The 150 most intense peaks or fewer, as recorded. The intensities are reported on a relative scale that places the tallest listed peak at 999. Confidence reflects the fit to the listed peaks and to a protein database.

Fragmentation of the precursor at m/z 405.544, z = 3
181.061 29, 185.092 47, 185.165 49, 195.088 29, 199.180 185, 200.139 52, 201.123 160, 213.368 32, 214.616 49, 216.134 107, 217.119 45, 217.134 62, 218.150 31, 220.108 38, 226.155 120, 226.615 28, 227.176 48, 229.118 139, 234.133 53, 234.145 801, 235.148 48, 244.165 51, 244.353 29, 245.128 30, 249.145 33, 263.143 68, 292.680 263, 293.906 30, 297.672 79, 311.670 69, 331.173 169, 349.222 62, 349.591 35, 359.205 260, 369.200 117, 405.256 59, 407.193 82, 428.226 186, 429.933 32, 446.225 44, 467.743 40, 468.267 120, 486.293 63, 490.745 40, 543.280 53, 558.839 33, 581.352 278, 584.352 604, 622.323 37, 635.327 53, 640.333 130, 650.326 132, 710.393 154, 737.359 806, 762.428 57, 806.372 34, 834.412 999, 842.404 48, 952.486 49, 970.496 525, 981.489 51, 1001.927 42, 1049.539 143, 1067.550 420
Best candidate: FPSSRPPPDSK
Probability correct: 99%
Calculated monoisotopic mass: 1213.6091 Da; Matched intensity: 34%; Bond coverage: 6 of 10; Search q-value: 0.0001; Taxon: Saccharomyces cerevisiae; Precursor neutral mass: 1213.610 Da; Order taken from the database: S3-R5, P8-D9, S10-K11
Fragment ions: 234.15 = y2 | 970.50 = y9 | 1067.55 = y10 | 428.23 = int(PSSR) | 331.17 = int(SSR) | 1049.54 = y10-H2O | 640.33 = y6 | 216.13 = y2-H2O | 407.19 = int(PPPD) | 217.13 = a2 | 543.28 = y5 | 981.49 = b9 | 952.49 = y9-H2O | 235.15 = y2 isotope | 217.12 = y2-NH3 | 446.23 = y4 | 622.32 = y6-H2O | 245.13 = b2

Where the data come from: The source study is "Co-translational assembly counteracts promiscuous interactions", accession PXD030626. Species of origin: Saccharomyces cerevisiae. The sample: material: affinity pull-down eluate. Digested with trypsin. Measurements were performed with Orbitrap Fusion Lumos as the instrument. Where isotope peaks gave a fragment's charge, it was converted to its singly charged m/z.